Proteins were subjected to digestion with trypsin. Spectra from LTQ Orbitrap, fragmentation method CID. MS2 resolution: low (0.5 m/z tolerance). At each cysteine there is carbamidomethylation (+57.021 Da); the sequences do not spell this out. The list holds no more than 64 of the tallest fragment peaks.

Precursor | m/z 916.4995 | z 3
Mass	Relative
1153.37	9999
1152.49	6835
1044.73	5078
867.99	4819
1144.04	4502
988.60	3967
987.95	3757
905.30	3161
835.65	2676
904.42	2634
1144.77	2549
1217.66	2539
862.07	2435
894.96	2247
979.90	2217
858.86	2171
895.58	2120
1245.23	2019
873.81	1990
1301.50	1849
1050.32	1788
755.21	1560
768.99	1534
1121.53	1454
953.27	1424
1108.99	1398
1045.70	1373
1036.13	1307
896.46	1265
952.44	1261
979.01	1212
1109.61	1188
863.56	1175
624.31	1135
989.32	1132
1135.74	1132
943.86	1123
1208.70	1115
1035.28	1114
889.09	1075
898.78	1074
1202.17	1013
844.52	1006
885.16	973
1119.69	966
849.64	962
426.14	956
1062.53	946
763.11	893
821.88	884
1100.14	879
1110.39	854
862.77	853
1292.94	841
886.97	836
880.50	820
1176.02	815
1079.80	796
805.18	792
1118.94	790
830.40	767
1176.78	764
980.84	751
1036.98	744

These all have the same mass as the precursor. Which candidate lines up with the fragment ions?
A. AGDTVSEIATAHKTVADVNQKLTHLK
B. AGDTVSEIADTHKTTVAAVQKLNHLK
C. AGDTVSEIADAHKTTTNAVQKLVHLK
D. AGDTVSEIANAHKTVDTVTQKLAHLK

Answer: B
Matching the b and y ions to the spectrum gives 11 for A, 19 for B, 11 for C and 12 for D.

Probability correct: 0.99
Fragment assignments:
* 624.31 = y5
* 880.50 = y7 +QK
* 1121.53 = y10 +AAV
* 844.52 = y15²⁺
* 894.96 = y16²⁺ +T
* 952.44 = y17²⁺ +D
* 987.95 = y18²⁺ +A
* 1044.73 = y19²⁺ +I
* 1108.99 = y20²⁺ +E
* 1152.49 = y21²⁺ +S
* 768.99 = y21³⁺
* 1202.17 = y22²⁺ +V
* 849.64 = b17²⁺
* 885.16 = b18²⁺ +A
* 1062.53 = b21²⁺ +VQK
* 1118.94 = b22²⁺ +L
* 1176.02 = b23²⁺ +N
* 867.99 = b25³⁺ +HL
* 426.14 = b5-H2O
* 755.21 = b8-H2O or b15-H2O²⁺
* 835.65 = y23³⁺ or y15-H2O²⁺